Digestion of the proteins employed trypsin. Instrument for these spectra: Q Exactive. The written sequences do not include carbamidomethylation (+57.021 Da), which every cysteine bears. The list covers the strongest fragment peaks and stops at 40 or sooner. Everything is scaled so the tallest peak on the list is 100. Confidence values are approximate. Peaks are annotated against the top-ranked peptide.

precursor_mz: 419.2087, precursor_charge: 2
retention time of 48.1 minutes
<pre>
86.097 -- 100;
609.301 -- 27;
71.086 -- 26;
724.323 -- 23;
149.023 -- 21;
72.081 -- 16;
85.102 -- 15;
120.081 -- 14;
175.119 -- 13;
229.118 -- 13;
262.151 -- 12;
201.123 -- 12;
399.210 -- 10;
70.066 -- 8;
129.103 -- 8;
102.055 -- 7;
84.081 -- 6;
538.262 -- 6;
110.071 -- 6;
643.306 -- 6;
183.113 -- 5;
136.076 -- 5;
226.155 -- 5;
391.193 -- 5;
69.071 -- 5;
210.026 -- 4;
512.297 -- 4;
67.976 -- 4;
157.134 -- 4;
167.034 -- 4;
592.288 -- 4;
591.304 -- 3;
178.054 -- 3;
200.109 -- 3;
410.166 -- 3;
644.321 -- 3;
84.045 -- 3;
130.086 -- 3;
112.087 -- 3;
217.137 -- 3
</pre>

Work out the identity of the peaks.
y1 at 175.12, y2 at 262.15, y3 at 391.19, y4 at 538.26, y5 at 609.30, y6 at 724.32, b2 at 229.12, a2 at 201.12, imm(E-H2O) at 84.05, imm(L/I) at 86.10, imm(E) at 102.06, imm(R-NH3) at 112.09, imm(F) at 120.08

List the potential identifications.
IDAFESR [0.99]

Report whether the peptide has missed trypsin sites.
There are none.

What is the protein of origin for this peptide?
Inositol transporter 4 (INT4, O23492), residues 374 to 380; the same sequence is also encoded elsewhere (other genes: 1).

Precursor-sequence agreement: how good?
The theoretical value, m/z 419.2087, yields a relative error of 0.0 ppm.

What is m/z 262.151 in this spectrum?
Identity of m/z 262.151: y2 - the last 2 residues (SR), charge 1+.